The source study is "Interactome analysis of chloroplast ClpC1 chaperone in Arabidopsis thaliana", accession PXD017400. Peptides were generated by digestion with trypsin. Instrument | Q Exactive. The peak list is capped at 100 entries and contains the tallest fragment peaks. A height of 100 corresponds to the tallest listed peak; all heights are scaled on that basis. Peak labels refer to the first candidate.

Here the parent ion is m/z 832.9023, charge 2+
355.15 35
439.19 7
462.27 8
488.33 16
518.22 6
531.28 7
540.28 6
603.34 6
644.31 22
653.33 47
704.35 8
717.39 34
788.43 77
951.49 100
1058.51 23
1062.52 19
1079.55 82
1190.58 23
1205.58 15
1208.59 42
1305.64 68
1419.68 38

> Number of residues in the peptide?
Residues: 14.

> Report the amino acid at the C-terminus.
R = arginine.

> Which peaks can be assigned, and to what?
603.34 -> y5, 717.39 -> y6, 788.43 -> y7, 951.49 -> y8, 1079.55 -> y9, 540.28 -> y9^2, 1208.59 -> y10, 1305.64 -> y11, 653.33 -> y11^2, 1062.52 -> y9-17, 531.28 -> y9-18^2, 1190.58 -> y10-18, 644.31 -> y11-18^2, 518.22 -> internal-PEQY

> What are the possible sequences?
(pyro)-QFTPEQYANDLISR
Estimated confidence: 99%
Competing matches: none

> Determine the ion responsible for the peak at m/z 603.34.
That's y5 at m/z 603.34, in other words the last 5 residues (DLISR), charge 1+.